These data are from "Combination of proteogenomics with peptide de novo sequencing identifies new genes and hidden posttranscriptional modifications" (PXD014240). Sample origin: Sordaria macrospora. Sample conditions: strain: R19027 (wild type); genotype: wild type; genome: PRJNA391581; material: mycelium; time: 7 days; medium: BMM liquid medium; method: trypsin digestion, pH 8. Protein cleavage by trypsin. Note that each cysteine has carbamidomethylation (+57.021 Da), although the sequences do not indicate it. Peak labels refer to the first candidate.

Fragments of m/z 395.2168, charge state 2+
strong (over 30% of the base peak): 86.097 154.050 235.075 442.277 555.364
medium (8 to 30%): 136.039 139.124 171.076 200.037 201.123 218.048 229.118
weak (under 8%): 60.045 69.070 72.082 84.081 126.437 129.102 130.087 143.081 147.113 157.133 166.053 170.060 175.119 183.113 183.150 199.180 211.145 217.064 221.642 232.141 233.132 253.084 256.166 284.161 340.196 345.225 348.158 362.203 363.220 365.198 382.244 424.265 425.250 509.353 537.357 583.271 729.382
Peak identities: 60.045 [a(1)]; 86.097 [imm(L/I)]; 171.076 [b(2)-CH4SO]; 175.119 [y(1)]; 183.150 [int. IP-CO]; 211.145 [int. IP]; 217.064 [b(2)-H2O]; 221.642 [y(4)^2]; 232.141 [y(2)]; 235.075 [b(2)]; 284.161 [b(3)-CH4SO]; 345.225 [y(3)]; 348.158 [b(3)]; 363.220 [precursor-CH4SO^2]; 424.265 [y(4)-H2O]; 425.250 [y(4)-NH3]; 442.277 [y(4)]; 555.364 [y(5)]
Possible peptides:
#1 SM(+15.99)IPLGR (confidence 99%)
Modifications: oxidation on M2; Intensity explained: 65%; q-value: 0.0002; Protein: L-xylulose reductase (SMACR_05842, A0A8S8ZL83); Protein positions: 228-234; Neutral mass: 788.419 Da